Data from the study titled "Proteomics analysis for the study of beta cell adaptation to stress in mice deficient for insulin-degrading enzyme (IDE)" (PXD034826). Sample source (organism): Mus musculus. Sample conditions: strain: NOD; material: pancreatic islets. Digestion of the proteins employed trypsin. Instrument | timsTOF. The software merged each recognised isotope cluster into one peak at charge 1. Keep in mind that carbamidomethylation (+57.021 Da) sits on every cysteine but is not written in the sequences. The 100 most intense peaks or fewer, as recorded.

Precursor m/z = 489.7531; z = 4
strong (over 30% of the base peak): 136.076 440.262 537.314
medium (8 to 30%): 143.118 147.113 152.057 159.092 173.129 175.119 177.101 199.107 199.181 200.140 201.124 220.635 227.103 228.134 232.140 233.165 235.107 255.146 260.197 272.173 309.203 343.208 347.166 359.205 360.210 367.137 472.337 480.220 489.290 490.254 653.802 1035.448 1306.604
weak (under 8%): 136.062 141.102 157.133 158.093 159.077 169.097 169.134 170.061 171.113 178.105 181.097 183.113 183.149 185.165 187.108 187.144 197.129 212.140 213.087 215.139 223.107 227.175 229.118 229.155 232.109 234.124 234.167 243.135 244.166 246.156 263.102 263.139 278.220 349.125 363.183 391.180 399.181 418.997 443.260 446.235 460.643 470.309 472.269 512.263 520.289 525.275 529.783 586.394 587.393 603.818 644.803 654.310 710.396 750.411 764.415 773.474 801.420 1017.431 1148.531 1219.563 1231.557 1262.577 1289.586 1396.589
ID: DNHLLGTFDLTGIPPAPR + a sodium ion in place of a proton (+21.982 Da) (site open)
ID confidence: fairly confident
Observed mass: 1954.983 Da
Marked peaks:
141.102,int(PA-CO)
143.118,int(LG-CO)
158.093,y1-NH3
159.077,int(GT)
169.097,int(PA)
171.113,int(LG)
175.119,y1
187.144,int(LT-CO)
197.129,int(LT-H2O)
199.181,int(LL-CO)
215.139,int(LT)
220.635,y4++
227.175,int(LL)
255.146,y2-NH3
272.173,y2
343.208,y3
349.125,b3-H2O
367.137,b3
440.262,y4
480.220,b4
520.289,y5-NH3
529.783,y10++
537.314,y5
644.803,b12-H2O++
653.802,b12++
1017.431,b9-H2O
1035.448,b9
1148.531,b10
1231.557,b11-H2O
1289.586,b12-NH3
1306.604,b12